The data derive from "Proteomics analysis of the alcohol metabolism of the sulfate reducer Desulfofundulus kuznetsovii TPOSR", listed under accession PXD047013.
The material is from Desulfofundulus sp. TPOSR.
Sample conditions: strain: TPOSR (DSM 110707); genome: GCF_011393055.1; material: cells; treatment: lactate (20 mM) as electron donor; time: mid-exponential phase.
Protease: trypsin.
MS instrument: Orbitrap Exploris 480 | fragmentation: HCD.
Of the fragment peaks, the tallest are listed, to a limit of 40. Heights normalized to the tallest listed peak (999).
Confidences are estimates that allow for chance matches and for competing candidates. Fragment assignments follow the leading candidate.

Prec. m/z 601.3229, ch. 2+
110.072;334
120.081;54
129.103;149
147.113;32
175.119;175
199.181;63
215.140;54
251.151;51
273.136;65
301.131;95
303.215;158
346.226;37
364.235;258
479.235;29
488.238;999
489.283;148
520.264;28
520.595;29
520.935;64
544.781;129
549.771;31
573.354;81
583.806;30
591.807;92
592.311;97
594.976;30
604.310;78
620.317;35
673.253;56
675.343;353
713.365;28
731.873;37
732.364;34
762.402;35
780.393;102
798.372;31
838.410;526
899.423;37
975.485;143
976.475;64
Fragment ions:
m/z 110.07: immonium H
m/z 175.12: y1
m/z 199.18: a2
m/z 251.15: int(LH)
m/z 273.14: int(HY-CO)
m/z 301.13: int(HY)
m/z 303.22: y2
m/z 346.23: b3-H2O
m/z 364.24: b3
m/z 479.24: y8-H2O++
m/z 488.24: y8++
m/z 489.28: y4
m/z 544.78: y9++
m/z 592.31: parent-H2O++
m/z 604.31: y5
m/z 675.34: y6
m/z 713.37: b6
m/z 838.41: y7
m/z 899.42: b8
Potential peptides:
1. LLHYADGEKR - secure
Theoretical neutral mass: 1200.6251 Da; Share of listed intensity explained: 75%; Bond coverage: 8 of 9; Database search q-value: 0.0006; Stretches of unproven order: G7-E8